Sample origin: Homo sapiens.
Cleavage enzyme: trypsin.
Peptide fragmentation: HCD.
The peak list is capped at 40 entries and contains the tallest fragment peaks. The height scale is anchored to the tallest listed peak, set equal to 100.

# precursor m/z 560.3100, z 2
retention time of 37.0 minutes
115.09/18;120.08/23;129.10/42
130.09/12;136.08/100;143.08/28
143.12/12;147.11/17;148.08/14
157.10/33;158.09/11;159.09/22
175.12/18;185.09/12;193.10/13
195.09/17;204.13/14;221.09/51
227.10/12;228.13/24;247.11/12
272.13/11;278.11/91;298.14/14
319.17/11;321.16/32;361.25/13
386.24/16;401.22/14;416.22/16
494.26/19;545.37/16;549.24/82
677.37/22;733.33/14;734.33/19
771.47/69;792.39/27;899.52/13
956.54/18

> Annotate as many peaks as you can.
147.11 [y1]; 361.25 [y3]; 545.37 [y5]; 771.47 [y7]; 386.24 [y7++]; 899.52 [y9]; 956.54 [y10]; 221.09 [b2]; 278.11 [b3]; 129.10 [y1-H2O]; 130.09 [y1-NH3]; 193.10 [a2]; 227.10 [int. PQ(deam)]; 298.14 [int. APQ(deam)]; 136.08 [Y immonium]

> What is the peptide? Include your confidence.
YGGAPQ(deam)ALTLK, probability 99%

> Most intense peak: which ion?
m/z 136.08 is assigned as Y immonium, that is, the immonium ion of tyrosine.

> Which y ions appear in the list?
y1, y3, y5, y7, y9 and y10.

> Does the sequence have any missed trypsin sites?
Count: 0.